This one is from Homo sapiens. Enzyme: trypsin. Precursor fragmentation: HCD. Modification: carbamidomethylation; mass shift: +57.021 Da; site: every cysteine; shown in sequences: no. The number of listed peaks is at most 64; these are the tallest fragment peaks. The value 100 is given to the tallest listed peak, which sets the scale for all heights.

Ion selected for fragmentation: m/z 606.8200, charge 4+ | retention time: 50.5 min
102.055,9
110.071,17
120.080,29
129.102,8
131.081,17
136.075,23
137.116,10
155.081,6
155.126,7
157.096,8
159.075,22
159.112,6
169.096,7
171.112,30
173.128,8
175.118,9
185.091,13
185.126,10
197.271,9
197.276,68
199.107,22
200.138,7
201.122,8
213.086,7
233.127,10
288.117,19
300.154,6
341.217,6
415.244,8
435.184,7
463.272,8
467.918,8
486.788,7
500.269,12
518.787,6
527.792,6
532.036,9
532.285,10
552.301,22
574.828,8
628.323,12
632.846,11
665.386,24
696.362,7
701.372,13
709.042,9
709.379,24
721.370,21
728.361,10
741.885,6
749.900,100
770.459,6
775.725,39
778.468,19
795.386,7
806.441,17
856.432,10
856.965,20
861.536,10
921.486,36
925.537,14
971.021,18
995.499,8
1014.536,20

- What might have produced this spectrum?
  TPTPSVETLPHLRPFPASSHPR (near certain)

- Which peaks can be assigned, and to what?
  102.055 imm(E) | 110.071 imm(H) | 120.080 imm(F) | 131.081 AS-CO internal | 157.096 PS-CO internal | 159.075 AS internal | 169.096 PA internal | 171.112 a2 | 175.118 y1 | 185.091 PS internal | 199.107 b2 | 300.154 b3 | 467.918 y12^3+ | 500.269 y13^3+ | 532.036 y19^4+ | 532.285 y19^4+ 13C | 632.846 y11^2+ | 701.372 y12^2+ | 709.042 y19^3+ | 749.900 y13^2+ | 795.386 b8-H2O | 806.441 y14^2+ | 856.965 y15^2+ | 921.486 b17^2+ | 971.021 y17^2+ | 995.499 y9 | 1014.536 y18^2+